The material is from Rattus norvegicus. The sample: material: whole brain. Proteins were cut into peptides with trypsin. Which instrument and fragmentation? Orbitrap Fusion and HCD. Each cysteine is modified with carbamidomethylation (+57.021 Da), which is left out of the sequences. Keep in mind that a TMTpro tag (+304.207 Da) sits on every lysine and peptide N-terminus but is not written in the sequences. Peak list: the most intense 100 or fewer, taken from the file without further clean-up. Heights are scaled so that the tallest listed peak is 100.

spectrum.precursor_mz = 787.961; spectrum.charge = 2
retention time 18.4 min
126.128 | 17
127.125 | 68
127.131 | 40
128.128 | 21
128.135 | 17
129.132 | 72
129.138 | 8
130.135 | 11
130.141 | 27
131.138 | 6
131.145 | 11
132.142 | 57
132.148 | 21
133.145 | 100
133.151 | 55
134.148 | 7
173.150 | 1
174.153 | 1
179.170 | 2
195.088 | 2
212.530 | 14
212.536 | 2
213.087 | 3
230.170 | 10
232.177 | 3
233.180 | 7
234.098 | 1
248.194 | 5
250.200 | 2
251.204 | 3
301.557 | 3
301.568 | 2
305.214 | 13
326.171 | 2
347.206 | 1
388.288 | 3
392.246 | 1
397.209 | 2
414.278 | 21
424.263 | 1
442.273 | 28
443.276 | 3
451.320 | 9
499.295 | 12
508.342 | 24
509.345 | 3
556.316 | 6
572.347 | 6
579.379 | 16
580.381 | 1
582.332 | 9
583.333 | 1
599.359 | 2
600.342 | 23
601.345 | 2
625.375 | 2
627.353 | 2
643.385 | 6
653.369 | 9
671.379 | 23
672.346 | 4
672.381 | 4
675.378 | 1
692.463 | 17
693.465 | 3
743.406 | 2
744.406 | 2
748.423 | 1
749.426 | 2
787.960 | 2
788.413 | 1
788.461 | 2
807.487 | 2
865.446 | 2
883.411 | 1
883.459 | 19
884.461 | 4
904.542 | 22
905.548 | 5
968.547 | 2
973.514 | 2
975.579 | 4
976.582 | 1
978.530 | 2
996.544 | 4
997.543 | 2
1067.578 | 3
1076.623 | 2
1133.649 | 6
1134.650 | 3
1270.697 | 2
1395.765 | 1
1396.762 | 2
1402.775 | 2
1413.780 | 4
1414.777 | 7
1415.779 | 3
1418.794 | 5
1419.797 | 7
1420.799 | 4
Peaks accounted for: 133.15 -> reporter ion; 129.13 -> reporter ion; 127.13 -> reporter ion; 132.14 -> reporter ion; 133.15 -> reporter ion; 127.13 -> reporter ion; 442.27 -> b1+; 130.14 -> reporter ion; 132.15 -> reporter ion; 414.28 -> a1+; 128.13 -> reporter ion; 883.46 -> b6+; 128.14 -> reporter ion; 126.13 -> reporter ion; 692.46 -> y3+; 579.38 -> y2+; 305.21 -> tag ion; 499.30 -> b2+; 131.15 -> reporter ion; 130.14 -> reporter ion; 451.32 -> y1+; 129.14 -> reporter ion; 134.15 -> reporter ion; 1133.65 -> y8+; 131.14 -> reporter ion; 996.54 -> b7+; 884.46 -> b6+ 13C; 1134.65 -> y8+ 13C; 443.28 -> b1+ 13C; 693.47 -> y3+ 13C; 787.96 -> parent++; 978.53 -> b7-H2O+; 1076.62 -> y7+; 865.45 -> b6-H2O+; 968.55 -> a7+; 997.54 -> b7+ 13C; 788.46 -> parent++ 13C; 580.38 -> y2+ 13C
Sequence: HGASPELQK - good
PTMs: only the fixed ones | Molecular formula: C57[13C]14H117N15[15N]4O20 | Theoretical neutral mass: 1573.9073 Da | Intensity explained: 71% | Protein: Peroxisomal biogenesis factor 11 beta (Pex11b, Q4KM24) | Protein positions: 35-43 | Taxon: Rattus norvegicus | Residues the ladder does not order: A3-E6